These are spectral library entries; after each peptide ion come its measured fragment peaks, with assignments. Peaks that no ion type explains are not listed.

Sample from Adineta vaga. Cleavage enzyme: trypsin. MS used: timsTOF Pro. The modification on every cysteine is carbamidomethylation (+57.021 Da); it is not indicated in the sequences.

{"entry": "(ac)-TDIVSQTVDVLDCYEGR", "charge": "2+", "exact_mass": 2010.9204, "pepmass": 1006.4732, "ms2": [[344.18, 26, "a3"], [372.18, 76, "b3"], [471.25, 100, "b4"], [524.25, 18, "y4"], [540.27, 13, "b5-H2O"], [558.28, 25, "b5"], [668.32, 9, "b6-H2O"], [684.28, 30, "y5"], [769.38, 37, "b7-H2O"], [787.38, 34, "b7"], [799.30, 46, "y6"], [868.44, 42, "b8-H2O"], [912.39, 48, "y7"], [1001.48, 15, "b9"], [1011.45, 25, "y8"], [1100.55, 15, "b10"], [1126.48, 34, "y9"], [1225.55, 12, "y10"], [1326.61, 18, "y11"], [1454.66, 18, "y12"], [1524.68, 11, "y13-NH3"], [1541.69, 27, "y13"]]}
Certainty: 0.99

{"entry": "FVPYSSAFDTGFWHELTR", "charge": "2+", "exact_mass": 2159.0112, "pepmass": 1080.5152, "ms2": [[348.15, 3, "internal PYS"], [389.25, 1, "y3"], [506.23, 2, "internal PYSSA"], [594.30, 1, "b5"], [653.29, 2, "internal PYSSAF"], [655.36, 2, "y5"], [752.37, 1, "b7"], [841.44, 4, "y6"], [899.43, 1, "b8"], [988.51, 1, "y7"], [1045.52, 4, "y8"], [1146.57, 3, "y9"], [1261.59, 2, "y10"], [1408.67, 1, "y11"], [1566.73, 2, "y13"], [1653.77, 2, "y14"], [1895.87, 4, "y16-H2O"], [1913.88, 67, "y16"], [2012.95, 3, "y17"], [2160.02, 100, "precursor"]]}
Certainty: 0.99

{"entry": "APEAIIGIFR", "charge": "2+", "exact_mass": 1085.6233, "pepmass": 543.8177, "ms2": [[227.10, 5, "internal PE"], [280.13, 3, "b3-H2O"], [298.14, 20, "b3"], [305.16, 5, "y2-NH3"], [322.19, 2, "y2"], [341.18, 3, "a4"], [369.18, 14, "b4"], [411.22, 8, "internal PEAI"], [435.27, 4, "y3"], [454.27, 10, "a5"], [475.27, 2, "y4-NH3"], [482.26, 8, "b5"], [492.29, 50, "y4"], [524.31, 4, "internal PEAII"], [567.35, 2, "a6"], [588.35, 5, "y5-NH3"], [595.34, 2, "b6"], [605.38, 95, "y5"], [701.43, 2, "y6-NH3"], [718.46, 58, "y6"], [772.47, 1, "y7-NH3"], [789.50, 100, "y7"], [900.54, 11, "y8-H2O"], [901.51, 2, "y8-NH3"], [918.54, 80, "y8"], [997.59, 6, "y9-H2O"], [1015.60, 54, "y9"], [1086.63, 5, "precursor"]]}
Certainty: 0.99

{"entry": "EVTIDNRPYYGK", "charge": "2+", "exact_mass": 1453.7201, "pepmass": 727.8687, "ms2": [[312.15, 2, "b3-H2O"], [330.17, 4, "b3"], [367.20, 3, "y3"], [425.24, 2, "b4-H2O"], [558.27, 2, "b5"], [627.31, 4, "y5"], [663.34, 2, "y11²⁺"], [783.42, 2, "y6"], [810.41, 1, "b7-H2O"], [828.42, 2, "b7"], [880.44, 1, "y7-NH3"], [897.46, 13, "y7"], [994.48, 1, "y8-H2O"], [1012.49, 11, "y8"], [1088.54, 1, "b9"], [1125.57, 8, "y9"], [1208.61, 1, "y10-H2O"], [1226.62, 28, "y10"], [1251.60, 1, "b10"], [1308.62, 1, "b11"], [1454.73, 100, "precursor"]]}
Certainty: 0.99

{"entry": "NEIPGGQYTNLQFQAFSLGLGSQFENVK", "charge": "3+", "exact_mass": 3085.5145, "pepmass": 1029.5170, "ms2": [[244.09, 23, "b2"], [246.18, 11, "y2"], [340.16, 10, "internal PGGQ"], [357.18, 48, "b3"], [489.27, 16, "y4"], [503.23, 11, "internal PGGQY"], [636.34, 12, "y5"], [696.33, 19, "b7"], [764.40, 17, "y6"], [831.40, 24, "a8"], [833.41, 13, "y7-H2O"], [851.42, 38, "y7"], [859.40, 16, "b8"], [890.43, 11, "y8-H2O"], [908.45, 97, "y8"], [1074.48, 14, "b10"], [1078.55, 100, "y10"], [1191.64, 32, "y11"], [1278.67, 22, "y12"], [1808.87, 10, "b16"], [2013.07, 21, "y18"], [2066.01, 10, "b19"], [2712.35, 14, "y25-H2O"], [2730.35, 81, "y25"]]}
Certainty: 0.99